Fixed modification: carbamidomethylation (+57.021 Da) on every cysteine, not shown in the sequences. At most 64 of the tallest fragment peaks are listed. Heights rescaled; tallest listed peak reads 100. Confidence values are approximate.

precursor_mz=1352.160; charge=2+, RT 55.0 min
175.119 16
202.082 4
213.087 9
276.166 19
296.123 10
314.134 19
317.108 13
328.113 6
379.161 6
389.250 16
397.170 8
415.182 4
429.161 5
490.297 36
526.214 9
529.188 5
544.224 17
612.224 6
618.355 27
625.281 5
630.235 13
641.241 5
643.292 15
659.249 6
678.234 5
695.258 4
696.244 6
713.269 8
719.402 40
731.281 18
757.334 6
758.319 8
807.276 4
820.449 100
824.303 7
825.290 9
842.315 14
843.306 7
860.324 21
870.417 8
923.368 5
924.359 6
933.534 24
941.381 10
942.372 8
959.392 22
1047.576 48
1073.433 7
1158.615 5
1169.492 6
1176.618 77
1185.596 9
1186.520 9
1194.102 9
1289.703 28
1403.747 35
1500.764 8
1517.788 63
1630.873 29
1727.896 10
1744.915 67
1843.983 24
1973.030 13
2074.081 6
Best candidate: SNDPDTTEVNLNNIENITTQTLTR - 99%
Share of listed intensity explained: 90%
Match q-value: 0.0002
Protein: Leiomodin-2 (LMOD2, Q6P5Q4)
Location: 208-231
Observed mass: 2702.305 Da
Matched peaks:
* 175.119 = y1
* 202.082 = b2
* 213.087 = internal-DP
* 276.166 = y2
* 296.123 = internal-PDT-H2O
* 314.134 = internal-PDT
* 317.108 = b3
* 328.113 = internal-DPD
* 389.250 = y3
* 415.182 = internal-PDTT
* 429.161 = internal-DPDT
* 490.297 = y4
* 529.188 = b5
* 544.224 = internal-PDTTE
* 612.224 = b6-H2O
* 618.355 = y5
* 630.235 = b6
* 643.292 = internal-PDTTEV
* 713.269 = b7-H2O
* 719.402 = y6
* 731.281 = b7
* 820.449 = y7
* 842.315 = b8-H2O
* 843.306 = b8-NH3
* 860.324 = b8
* 933.534 = y8
* 941.381 = b9-H2O
* 942.372 = b9-NH3
* 959.392 = b9
* 1047.576 = y9
* 1073.433 = b10
* 1158.615 = y10-H2O
* 1169.492 = b11-NH3
* 1176.618 = y10
* 1185.596 = y21-NH3 2+
* 1186.520 = b11
* 1194.102 = y21 2+
* 1289.703 = y11
* 1403.747 = y12
* 1500.764 = y13-NH3
* 1517.788 = y13
* 1630.873 = y14
* 1727.896 = y15-NH3
* 1744.915 = y15
* 1843.983 = y16
* 1973.030 = y17
* 2074.081 = y18

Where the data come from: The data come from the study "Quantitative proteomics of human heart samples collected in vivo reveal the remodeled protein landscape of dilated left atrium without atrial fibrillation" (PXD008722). The sample was sourced from Homo sapiens. Sample details: material: right atrium biopsy; clinical group: mitral valve regurgitation; fraction: 12. Enzymatic digestion was performed using trypsin. MS2 spectra: HCD, acquired on Q Exactive.